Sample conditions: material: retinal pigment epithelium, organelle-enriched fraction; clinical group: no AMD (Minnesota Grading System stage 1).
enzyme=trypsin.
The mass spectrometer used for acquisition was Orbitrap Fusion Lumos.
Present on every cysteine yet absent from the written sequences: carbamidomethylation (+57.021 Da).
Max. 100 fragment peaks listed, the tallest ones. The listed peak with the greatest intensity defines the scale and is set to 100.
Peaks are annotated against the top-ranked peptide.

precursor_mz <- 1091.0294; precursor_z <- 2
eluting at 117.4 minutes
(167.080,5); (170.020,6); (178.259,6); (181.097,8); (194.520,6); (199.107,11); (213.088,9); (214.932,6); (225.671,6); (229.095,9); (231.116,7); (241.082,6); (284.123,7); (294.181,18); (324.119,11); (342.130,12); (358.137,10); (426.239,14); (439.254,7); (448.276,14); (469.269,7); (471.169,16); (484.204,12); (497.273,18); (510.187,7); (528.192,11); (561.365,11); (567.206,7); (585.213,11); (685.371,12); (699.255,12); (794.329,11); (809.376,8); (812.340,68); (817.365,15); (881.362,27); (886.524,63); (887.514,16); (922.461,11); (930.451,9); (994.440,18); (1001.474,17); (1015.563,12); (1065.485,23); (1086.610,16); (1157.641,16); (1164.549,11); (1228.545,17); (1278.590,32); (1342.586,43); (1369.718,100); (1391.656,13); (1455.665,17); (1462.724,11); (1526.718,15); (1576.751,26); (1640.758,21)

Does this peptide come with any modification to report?
Yes, cyclisation to pyroglutamate on the N-terminus.

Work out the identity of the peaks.
ion	m/z
y4	448.276
y5	561.365
y8	886.524
y9	1015.563
y10	1086.610
y11	1157.641
y13	1369.718
y13^2+	685.371
b2	213.088
b3	342.130
b4	471.169
b5	528.192
b6	585.213
b7	699.255
b8	812.340
b3-H2O	324.119
b5-H2O	510.187
b6-H2O	567.206
b8-H2O	794.329
internal GGN	229.095
internal PDA	284.123
internal EGGN	358.137
internal PDII	439.254
internal PDAAE	484.204

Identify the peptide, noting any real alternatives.
(pyro)-QTEEGGNLPDAAEPDIISTIK [99%]
Apparently also in the isolation window: MVPTINAINYALGNEM(ox)VCR (2+), giving b2 231.116, y7 881.362, y8 994.440, y9 1065.485, y10 1228.545, y11 1342.586, y12 1455.665, y14 1640.758